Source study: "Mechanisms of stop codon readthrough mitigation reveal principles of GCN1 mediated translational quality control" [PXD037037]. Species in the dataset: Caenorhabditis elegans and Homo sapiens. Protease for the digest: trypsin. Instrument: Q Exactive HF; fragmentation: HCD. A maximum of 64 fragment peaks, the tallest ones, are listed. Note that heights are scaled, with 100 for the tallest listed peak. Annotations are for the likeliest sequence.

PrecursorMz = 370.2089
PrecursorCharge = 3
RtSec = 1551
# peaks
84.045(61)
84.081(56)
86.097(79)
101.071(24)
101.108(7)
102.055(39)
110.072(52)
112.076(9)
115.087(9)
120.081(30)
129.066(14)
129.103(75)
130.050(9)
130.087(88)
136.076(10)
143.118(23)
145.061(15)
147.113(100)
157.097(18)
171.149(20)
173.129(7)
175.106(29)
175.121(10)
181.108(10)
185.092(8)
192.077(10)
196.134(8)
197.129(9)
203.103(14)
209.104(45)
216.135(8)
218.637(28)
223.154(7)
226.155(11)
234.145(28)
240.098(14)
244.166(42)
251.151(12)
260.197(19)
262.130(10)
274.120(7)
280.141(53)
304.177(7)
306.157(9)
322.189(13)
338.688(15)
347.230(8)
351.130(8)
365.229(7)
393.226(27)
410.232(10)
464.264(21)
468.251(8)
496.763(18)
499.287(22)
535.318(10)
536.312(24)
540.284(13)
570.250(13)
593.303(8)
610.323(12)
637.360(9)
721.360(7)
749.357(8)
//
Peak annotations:
147.11 → y1 +K
260.20 → y2 +L
280.14 → b3 +AAH
393.23 → b4 +L
464.26 → b5 +A
593.30 → b6 +E
721.36 → b7 +Q
129.10 → y1-H2O
130.09 → y1-NH3
499.29 → y4-NH3
262.13 → b3-H2O
115.09 → a2
365.23 → a4
322.19 → AHL internal
84.05 → imm(E-H2O)
84.08 → imm(K-NH3)
86.10 → imm(L/I)
101.07 → imm(Q)
101.11 → imm(K)
102.06 → imm(E)
110.07 → imm(H)
Matches:
  AAHLAEQQLK - 0.95
PTMs: none
Elemental formula: C48H81N15O15
Theoretical neutral mass: 1107.6037 Da
Precursor mass error: +1.1 ppm
Matched intensity: 55%
Bond coverage: 7 of 9
Protein: Rootletin-like coiled-coil domain-containing protein (lfi-1, A0A5E4LWV7)
Taxon: Caenorhabditis elegans
Neutral mass: 1107.605 Da
Order taken from the database: A1-H3